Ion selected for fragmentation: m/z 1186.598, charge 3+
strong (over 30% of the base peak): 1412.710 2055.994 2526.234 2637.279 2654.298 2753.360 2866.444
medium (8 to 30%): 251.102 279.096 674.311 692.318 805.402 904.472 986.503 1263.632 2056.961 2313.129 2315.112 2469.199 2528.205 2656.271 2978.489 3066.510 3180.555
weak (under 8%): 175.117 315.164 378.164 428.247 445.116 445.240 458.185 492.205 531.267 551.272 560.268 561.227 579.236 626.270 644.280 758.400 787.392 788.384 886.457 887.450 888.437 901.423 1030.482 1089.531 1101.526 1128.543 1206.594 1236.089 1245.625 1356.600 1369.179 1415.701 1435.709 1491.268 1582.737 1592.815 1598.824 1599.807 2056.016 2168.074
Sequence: DYVNSLLVQGGVGSLPGTSDSVPTLDVENIC(+57.02)K(+68.03)R
Certainty: 30%
Fragment annotation:
ion	m/z
y1	175.12
y3	531.27
y5	758.40
y7	986.50
y8	1101.53
y8^2	551.27
y11	1412.71
y13	1598.82
y18	2055.99
y20^2	1128.54
y21	2313.13
y22^2	1206.59
y23	2469.20
y24	2526.23
y24^2	1263.63
y25	2654.30
y26	2753.36
y27	2866.44
y30	3180.56
b2	279.10
b3	378.16
b4	492.21
b5	579.24
b6	692.32
b7	805.40
b8	904.47
b12	1245.63
b16	1599.81
y25-NH3	2637.28
b5-H2O	561.23
b6-H2O	674.31
b7-H2O	787.39
b7-NH3	788.38
b8-H2O	886.46
a2	251.10
int. NSL	315.16
int. NSLL	428.25
int. DVEN	458.19

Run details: Species listed for the study: Homo sapiens and Mus musculus. Sample conditions: method: HCD, Orbitrap MS/MS peak list (MaxQuant). Digest: trypsin. Fragments with a clear isotope pattern were recalculated as singly charged ions.